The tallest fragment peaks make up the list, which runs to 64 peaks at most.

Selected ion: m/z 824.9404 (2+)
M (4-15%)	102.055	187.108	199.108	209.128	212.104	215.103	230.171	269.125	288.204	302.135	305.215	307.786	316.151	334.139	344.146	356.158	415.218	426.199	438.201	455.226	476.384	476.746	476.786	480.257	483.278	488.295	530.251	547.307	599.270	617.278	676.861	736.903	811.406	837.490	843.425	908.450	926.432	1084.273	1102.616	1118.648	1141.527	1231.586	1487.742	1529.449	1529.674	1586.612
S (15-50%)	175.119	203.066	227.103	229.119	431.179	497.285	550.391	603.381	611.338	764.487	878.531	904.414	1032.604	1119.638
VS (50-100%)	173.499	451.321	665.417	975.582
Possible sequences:
  SDIDVSGPNVDVK[TMTpro] 0.99
PTMs: a TMTpro tag on K13
Molecular formula: C64[13C]7H118N16[15N]2O26
Mass error: +1.3 ppm
Share of listed intensity explained: 58%
Protein match: AHNAK nucleoprotein (Ahnak, E9Q616)
Neutral mass: 1647.866 Da
Fragment matches: int VS = 187.108, b2 = 203.066, int PN = 212.104, int DV = 215.103, int DI = 229.119, int GPN = 269.125, int DVS = 302.135, intact tag = 305.215, b3 = 316.151, int DID = 344.146, int SGPN = 356.158, int IDVS = 415.218, int PNVD = 426.199, b4 = 431.179, y1 = 451.321, y6++ = 488.295, b5 = 530.251, y2 = 550.391, b6-H2O = 599.270, b6 = 617.278, y3 = 665.417, y4 = 764.487, y5 = 878.531, y6 = 975.582, y7 = 1032.604, y8-NH3 = 1102.616, y8 = 1119.638

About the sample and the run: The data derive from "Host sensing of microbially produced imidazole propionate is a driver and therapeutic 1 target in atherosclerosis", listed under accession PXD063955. The sample was sourced from Mus musculus. The proteins underwent trypsin digestion. MS2 spectra: HCD, acquired on Orbitrap Fusion.